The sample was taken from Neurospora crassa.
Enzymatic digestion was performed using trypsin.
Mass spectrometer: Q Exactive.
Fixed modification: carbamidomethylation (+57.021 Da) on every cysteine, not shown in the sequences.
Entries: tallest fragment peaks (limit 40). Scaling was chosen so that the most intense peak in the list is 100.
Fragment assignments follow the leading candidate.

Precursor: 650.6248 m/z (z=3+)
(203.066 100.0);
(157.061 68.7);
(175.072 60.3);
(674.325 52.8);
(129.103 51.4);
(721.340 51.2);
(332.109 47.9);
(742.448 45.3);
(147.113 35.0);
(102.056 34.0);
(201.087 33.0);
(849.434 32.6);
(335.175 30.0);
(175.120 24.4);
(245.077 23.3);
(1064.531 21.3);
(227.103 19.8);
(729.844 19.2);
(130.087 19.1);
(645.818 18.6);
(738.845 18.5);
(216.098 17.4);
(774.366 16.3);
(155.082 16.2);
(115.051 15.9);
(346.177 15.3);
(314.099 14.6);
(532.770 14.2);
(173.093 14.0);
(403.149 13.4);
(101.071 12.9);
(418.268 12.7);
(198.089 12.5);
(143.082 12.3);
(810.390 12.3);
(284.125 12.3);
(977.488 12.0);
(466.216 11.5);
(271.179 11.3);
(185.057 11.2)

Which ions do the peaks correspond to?
imm. Q at 101.07, imm. E at 102.06, y1-18 at 129.10, y1-17 at 130.09, int AA at 143.08, y1 at 147.11, int GP at 155.08, int EA-28 at 173.09, a2 at 175.07, b2-18 at 185.06, int SQ-18 at 198.09, int EA at 201.09, b2 at 203.07, int SQ at 216.10, int PE at 227.10, int DE at 245.08, int EGP at 284.13, b3-18 at 314.10, b3 at 332.11, y3 at 335.18, b4 at 403.15, y4 at 466.22, y10^2 at 532.77, y12^2 at 645.82, y13^2 at 674.33, y7 at 721.34, y14-18^2 at 729.84, y14^2 at 738.85, y15^2 at 774.37, y8 at 849.43, y9 at 977.49, y10 at 1064.53

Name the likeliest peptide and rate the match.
{"SDEAAEGPESQKAPSMGMK": "99%"}

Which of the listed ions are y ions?
y1, y3, y4, y7, y8, y9, y10, y12, y13, y14 and y15.

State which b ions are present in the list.
b2, b3 and b4.